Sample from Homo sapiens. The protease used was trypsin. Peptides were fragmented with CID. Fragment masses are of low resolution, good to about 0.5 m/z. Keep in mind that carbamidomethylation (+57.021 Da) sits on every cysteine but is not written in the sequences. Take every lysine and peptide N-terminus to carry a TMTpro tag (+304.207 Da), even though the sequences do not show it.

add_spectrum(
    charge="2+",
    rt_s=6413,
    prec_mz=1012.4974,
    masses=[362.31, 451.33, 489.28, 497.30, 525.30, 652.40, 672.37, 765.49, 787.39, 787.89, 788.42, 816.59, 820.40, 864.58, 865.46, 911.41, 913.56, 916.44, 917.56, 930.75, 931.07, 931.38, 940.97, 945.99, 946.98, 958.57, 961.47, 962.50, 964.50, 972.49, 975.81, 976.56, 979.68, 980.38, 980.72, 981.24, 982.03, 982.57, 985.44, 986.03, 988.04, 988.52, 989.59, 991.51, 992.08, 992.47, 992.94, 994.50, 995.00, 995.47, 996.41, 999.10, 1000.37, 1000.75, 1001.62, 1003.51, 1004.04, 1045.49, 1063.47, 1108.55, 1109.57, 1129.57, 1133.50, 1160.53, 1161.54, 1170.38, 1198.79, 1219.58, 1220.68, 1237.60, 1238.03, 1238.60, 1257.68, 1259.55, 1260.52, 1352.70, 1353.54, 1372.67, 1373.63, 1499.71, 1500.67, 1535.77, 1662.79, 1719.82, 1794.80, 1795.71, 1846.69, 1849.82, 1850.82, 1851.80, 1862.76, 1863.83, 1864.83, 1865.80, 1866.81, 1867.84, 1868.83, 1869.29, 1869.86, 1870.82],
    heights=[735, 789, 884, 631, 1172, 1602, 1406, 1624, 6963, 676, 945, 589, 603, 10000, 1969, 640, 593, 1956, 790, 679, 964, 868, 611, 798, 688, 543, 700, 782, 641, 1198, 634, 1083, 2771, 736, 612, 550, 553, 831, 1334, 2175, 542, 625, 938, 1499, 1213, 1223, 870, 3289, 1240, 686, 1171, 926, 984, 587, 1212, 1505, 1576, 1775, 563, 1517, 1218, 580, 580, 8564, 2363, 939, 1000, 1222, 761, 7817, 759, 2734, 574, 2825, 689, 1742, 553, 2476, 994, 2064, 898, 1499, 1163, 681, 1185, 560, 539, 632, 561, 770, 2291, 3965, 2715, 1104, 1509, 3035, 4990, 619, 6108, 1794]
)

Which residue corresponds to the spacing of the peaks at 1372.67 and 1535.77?
The gap amounts to 163.10; the matching residue is tyrosine (Y) at residue mass 163.06.

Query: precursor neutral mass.
2022.980 Da; that is (m/z − 1.00728) times 2.

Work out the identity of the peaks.
| m/z | ion |
|---|---|
| 489.28 | y4 |
| 652.40 | y5 +Y |
| 765.49 | y6 +L |
| 864.58 | y7 +V |
| 979.68 | y8 +D |
| 1108.55 | y9 +E |
| 1237.60 | y10 +E |
| 1352.70 | y11 +D |
| 1499.71 | y12 +F |
| 1662.79 | y13 +Y |
| 362.31 | b1 +G |
| 525.30 | b2 +Y |
| 672.37 | b3 +F |
| 787.39 | b4 +D |
| 916.44 | b5 +E |
| 1045.49 | b6 +E |
| 1160.53 | b7 +D |
| 1259.55 | b8 +V |
| 1372.67 | b9 +L |
| 1535.77 | b10 +Y |
| 1849.82 | b13 +NIS |
| 961.47 | y8-H2O |
| 962.50 | y8-NH3 |
| 1219.58 | y10-H2O |
| 497.30 | a2 |
| 1003.51 | prec-H2O++ |
| 865.46 | y7 iso1 |
| 917.56 | b5 iso1 |
| 1109.57 | y9 iso1 |
| 1161.54 | b7 iso1 |
| 1260.52 | b8 iso1 |
| 1353.54 | y11 iso1 |
| 1373.63 | b9 iso1 |
| 1500.67 | y12 iso1 |
| 1850.82 | b13 iso1 |

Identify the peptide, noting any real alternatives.
GYFDEEDVLYNISR, 0.99

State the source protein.
TPR and ankyrin repeat-containing protein 1 (TRANK1, O15050), residues 1362 to 1375.

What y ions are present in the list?
y4, y5, y6, y7, y8, y9, y10, y11, y12 and y13.

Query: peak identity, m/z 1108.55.
m/z 1108.55 represents y9, namely the last 9 residues (EDVLYNISR), charge 1+.